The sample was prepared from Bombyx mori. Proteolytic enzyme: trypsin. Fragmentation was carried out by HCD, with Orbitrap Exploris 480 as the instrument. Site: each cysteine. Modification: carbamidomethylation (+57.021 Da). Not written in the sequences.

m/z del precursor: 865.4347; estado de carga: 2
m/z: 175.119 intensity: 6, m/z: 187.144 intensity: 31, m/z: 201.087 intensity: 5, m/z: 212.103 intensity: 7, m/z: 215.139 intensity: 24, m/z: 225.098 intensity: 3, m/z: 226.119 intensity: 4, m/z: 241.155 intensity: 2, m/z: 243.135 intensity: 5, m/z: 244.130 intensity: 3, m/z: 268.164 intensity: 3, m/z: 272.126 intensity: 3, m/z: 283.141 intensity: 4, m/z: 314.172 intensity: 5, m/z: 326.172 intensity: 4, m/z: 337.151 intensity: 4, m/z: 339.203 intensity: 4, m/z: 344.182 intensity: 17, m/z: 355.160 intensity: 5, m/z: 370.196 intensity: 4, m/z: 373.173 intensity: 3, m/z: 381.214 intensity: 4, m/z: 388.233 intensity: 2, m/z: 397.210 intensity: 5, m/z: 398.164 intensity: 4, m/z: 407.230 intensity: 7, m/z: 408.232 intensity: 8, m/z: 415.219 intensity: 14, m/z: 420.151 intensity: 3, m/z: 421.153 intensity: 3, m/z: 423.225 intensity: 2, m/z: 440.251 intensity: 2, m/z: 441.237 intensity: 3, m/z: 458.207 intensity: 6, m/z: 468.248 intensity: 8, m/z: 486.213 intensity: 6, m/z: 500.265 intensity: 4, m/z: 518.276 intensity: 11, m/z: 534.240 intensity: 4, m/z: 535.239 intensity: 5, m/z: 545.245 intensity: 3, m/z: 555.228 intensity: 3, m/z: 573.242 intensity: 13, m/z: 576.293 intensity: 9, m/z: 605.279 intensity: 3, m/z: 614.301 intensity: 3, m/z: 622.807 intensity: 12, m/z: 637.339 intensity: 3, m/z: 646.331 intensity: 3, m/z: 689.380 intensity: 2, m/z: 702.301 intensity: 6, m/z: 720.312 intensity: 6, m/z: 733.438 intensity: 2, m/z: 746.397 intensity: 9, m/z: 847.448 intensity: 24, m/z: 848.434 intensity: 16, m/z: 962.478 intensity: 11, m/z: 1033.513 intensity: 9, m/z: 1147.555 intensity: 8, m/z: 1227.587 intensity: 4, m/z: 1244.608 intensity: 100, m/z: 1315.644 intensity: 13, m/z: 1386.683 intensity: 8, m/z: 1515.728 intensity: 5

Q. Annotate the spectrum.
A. 175.119 y1+ +R; 388.233 y3+ +NV; 576.293 y5+ +GM; 689.380 y6+ +L; 746.397 y7+ +G; 847.448 y8+ +T; 962.478 y9+ +D; 1033.513 y10+ +A; 1147.555 y11+ +N; 1244.608 y12+ +P; 622.807 y12++; 1315.644 y13+ +A; 1386.683 y14+ +A; 1515.728 y15+ +E; 215.139 b2+ +TL; 344.182 b3+ +E; 415.219 b4+ +A; 1227.587 y12-NH3+; 326.172 b3-H2O+; 397.210 b4-H2O+; 468.248 b5-H2O+; 187.144 a2+; 201.087 int(EA); 212.103 int(PN); 243.135 int(LE); 272.126 int(EAA); 283.141 int(APN); 314.172 int(LEA)

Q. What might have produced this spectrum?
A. TLEAAPNADTGLGMNVR - almost certain, 99%

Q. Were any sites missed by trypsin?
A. Zero missed sites.

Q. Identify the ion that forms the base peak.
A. The signal at m/z 1244.608 is annotated y12+: the last 12 residues (PNADTGLGMNVR), charge 1+.

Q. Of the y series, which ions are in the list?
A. y1, y3, y5, y6, y7, y8, y9, y10, y11, y12, y13, y14 and y15.

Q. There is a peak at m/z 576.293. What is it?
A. m/z 576.293 corresponds to y5+, i.e. the last 5 residues (GMNVR), charge 1+.